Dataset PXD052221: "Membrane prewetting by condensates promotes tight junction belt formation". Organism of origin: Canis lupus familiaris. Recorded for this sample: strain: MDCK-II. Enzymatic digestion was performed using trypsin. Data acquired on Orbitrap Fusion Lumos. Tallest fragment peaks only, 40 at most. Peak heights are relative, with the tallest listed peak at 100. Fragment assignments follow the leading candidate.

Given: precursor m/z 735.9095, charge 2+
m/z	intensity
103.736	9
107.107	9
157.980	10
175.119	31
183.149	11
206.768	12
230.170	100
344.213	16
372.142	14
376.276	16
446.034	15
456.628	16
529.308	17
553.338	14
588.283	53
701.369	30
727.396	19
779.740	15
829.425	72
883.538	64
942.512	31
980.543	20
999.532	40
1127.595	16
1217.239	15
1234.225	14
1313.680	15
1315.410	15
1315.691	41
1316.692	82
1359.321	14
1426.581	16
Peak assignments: [(175.119, "y1"), (230.170, "cleaved tag"), (344.213, "b1"), (529.308, "y5"), (588.283, "b3"), (701.369, "b4"), (727.396, "parent-NH3^2"), (829.425, "b5"), (883.538, "y8"), (942.512, "b6"), (980.543, "y9-H2O"), (999.532, "b7"), (1127.595, "y10")]
Best match: (+229.16)-NEDLQLGPLSR - confident
Molecular formula: C60[13C]4H108N17[15N]O21
Mass error: +0.2 ppm
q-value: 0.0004
Observed mass: 1469.804 Da
Residues the ladder does not order: E2-D3, P8-S10